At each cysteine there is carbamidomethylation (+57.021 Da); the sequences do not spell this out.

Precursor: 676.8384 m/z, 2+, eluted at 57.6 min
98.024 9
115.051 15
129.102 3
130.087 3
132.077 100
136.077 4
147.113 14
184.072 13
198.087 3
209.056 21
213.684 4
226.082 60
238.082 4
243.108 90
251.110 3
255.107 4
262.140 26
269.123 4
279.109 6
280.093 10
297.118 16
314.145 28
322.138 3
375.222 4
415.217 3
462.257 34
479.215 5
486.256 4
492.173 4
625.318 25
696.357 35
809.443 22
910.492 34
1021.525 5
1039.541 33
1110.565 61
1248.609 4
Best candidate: NQAETLAYSIDK
How sure: 99%
Modifications: none
Formula: C58H93N15O22
Calculated monoisotopic mass: 1351.6620 Da
Precursor mass error: +0.2 ppm
Explained intensity: 71%
Bond coverage: 10 of 11
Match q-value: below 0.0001
Precursor neutral mass: 1351.662 Da
Order not fixed by the main ion series: N1-Q2
Fragment ions: y1-H2O 129.102, y1-NH3 130.087, imm(Y) 136.077, y1 147.113, b2-NH3 226.082, b2 243.108, y2 262.140, b3-NH3 297.118, b3 314.145, AYS internal 322.138, y3 375.222, AETL internal 415.217, y4 462.257, YSID internal 479.215, y5 625.318, y6 696.357, y7 809.443, y8 910.492, y9-H2O 1021.525, y9 1039.541, y10 1110.565

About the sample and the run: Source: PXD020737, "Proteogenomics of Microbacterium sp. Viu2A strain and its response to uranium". This one is from Microbacterium sp. Recorded for this sample: strain: Viu2A. The protease here was trypsin. Data acquired on Q Exactive HF.